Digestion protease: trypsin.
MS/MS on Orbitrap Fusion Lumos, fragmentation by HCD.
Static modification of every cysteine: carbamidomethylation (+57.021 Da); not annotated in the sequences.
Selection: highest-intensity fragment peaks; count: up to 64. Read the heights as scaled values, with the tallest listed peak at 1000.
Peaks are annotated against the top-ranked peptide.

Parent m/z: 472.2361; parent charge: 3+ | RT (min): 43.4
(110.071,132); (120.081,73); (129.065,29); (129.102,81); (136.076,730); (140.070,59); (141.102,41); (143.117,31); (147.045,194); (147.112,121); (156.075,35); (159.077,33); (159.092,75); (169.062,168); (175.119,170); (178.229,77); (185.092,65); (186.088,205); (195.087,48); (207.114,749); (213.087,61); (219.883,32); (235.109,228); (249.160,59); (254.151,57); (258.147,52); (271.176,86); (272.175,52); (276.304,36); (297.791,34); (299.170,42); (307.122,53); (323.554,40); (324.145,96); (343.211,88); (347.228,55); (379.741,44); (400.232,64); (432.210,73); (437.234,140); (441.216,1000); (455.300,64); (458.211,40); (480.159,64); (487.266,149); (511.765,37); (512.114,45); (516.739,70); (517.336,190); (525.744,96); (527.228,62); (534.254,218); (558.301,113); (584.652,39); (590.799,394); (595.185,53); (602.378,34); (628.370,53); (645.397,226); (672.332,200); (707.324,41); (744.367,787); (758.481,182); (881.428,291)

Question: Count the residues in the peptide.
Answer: 13 residues long.

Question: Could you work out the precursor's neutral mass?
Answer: Mass (neutral) 1413.686 Da, computed as (m/z − 1.00728) × 3.

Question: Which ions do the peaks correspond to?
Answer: 175.119 y1; 343.211 y3; 400.232 y4; 487.266 y5; 558.301 y6; 744.367 y8; 881.428 y9; 441.216 y9++; 534.254 y10++; 590.799 y11++; 672.332 y12++; 235.109 b2; 432.210 y9-H2O++; 525.744 y10-NH3++; 207.114 a2; 159.077 int AS; 195.087 int HG; 324.145 int WH; 437.234 int LWH; 110.071 imm. H; 136.076 imm. Y; 159.092 imm. W

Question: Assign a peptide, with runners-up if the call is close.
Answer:
#1 AYLWHGEASGPAR | 99%

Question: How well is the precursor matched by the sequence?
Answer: From the calculated m/z, 472.2336, an error of +5.3 ppm follows.

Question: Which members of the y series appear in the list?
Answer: y1, y3, y4, y5, y6, y8, y9, y10, y11 and y12.

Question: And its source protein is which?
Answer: Receptor-type tyrosine-protein phosphatase N2 (Ptprn2, P80560), residues 114 to 126.

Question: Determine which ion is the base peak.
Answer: The signal at m/z 441.216 corresponds to y9++, namely the last 9 residues (HGEASGPAR), charge 2+.